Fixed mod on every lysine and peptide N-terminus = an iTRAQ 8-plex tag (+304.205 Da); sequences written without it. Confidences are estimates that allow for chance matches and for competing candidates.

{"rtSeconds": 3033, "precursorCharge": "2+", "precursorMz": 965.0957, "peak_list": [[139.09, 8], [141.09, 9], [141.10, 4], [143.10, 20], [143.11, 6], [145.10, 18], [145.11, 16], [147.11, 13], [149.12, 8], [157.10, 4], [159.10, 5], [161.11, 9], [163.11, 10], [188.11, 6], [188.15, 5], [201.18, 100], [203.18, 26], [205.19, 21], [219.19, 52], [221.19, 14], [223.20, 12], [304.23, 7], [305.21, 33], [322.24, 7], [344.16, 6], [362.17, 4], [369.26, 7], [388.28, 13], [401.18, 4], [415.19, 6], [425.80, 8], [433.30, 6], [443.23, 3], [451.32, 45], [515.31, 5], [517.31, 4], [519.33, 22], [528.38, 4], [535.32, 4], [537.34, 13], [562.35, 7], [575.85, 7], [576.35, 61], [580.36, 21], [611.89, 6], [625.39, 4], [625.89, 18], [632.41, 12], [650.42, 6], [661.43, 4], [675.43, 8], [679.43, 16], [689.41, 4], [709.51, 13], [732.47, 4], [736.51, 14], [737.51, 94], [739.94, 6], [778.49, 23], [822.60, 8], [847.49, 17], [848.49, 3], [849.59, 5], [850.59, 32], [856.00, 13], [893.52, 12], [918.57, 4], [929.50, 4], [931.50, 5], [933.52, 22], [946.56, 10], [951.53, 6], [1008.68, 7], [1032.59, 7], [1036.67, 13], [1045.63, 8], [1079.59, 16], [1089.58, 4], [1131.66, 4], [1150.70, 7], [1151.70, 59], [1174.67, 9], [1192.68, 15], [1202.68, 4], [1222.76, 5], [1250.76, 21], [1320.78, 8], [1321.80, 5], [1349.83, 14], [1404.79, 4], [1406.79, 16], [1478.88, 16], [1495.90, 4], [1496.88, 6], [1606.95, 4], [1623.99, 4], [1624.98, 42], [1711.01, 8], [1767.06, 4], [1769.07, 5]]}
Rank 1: KIWDVVEK, probability 0.99
Chemical formula: C69[13C]21H149N20[15N]3O22; Theoretical neutral mass: 1928.1863 Da; Explained intensity: 43%; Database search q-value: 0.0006; Source protein: Complement C3 (C3, Q2UVX4); Organism: Bos taurus; Measured neutral mass: 1928.177 Da; Residues the ladder does not order: none
Fragment assignments: 737.51 [b1], 576.35 [b4²⁺], 1151.70 [b4], 451.32 [y1], 305.21 [intact tag], 850.59 [b2], 778.49 [y4], 1250.76 [b5], 580.36 [y2], 625.89 [b5²⁺], 1478.88 [b7], 1079.59 [y6], 679.43 [y3], 1192.68 [y7], 1349.83 [b6], 709.51 [a1], 1036.67 [b3], 893.52 [y5], 1174.67 [y7-H2O], 822.60 [a2], 675.43 [b6²⁺], 562.35 [y2-H2O], 1008.68 [a3], 415.19 [internal IWD], 433.30 [y1-H2O], 739.94 [b7²⁺], 1222.76 [a5], 401.18 [internal WDV]

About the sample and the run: The sample under study is from Bos taurus. Sample details: material: serum; extract: abundant protein depletion (ProteoMiner), tryptic peptides. Proteins were cut into peptides with trypsin. Fragmentation by HCD; spectra measured on LTQ Orbitrap.